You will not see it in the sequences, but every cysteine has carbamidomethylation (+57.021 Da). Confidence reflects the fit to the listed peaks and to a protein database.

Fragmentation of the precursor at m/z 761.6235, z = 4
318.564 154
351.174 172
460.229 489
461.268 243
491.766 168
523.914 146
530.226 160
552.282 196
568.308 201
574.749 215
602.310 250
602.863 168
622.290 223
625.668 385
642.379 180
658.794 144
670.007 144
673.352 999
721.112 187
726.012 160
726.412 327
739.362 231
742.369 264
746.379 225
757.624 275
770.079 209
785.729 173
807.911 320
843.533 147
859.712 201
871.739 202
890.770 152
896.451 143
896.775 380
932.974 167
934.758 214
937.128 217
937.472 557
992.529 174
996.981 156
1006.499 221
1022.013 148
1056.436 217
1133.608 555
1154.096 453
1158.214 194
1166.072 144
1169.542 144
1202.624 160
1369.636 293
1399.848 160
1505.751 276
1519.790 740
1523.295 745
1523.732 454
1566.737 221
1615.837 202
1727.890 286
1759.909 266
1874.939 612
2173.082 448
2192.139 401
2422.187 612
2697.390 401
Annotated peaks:
461.268 → y4
673.352 → y6 +PD
937.472 → y8 +YT
807.911 → y14²⁺
1727.890 → y15 +I
1874.939 → y16 +F
625.668 → y16³⁺
2192.139 → y19 +GFL
1154.096 → y20²⁺ +N(deam)
2422.187 → y21 +D
622.290 → b5
1056.436 → b9
1566.737 → b13
460.229 → y8-H2O²⁺
Candidates:
* M(ox)PITYDN(deam)GFLFIHTDKPVYTPDQSVK: likely
* MP(ox)ITYDN(deam)GFLFIHTDKPVYTPDQSVK: unlikely
Protein's organism: Homo sapiens

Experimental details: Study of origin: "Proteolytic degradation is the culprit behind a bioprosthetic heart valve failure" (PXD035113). Sample origin: Homo sapiens. The digestion used trypsin. Mass spectrometer used: maXis.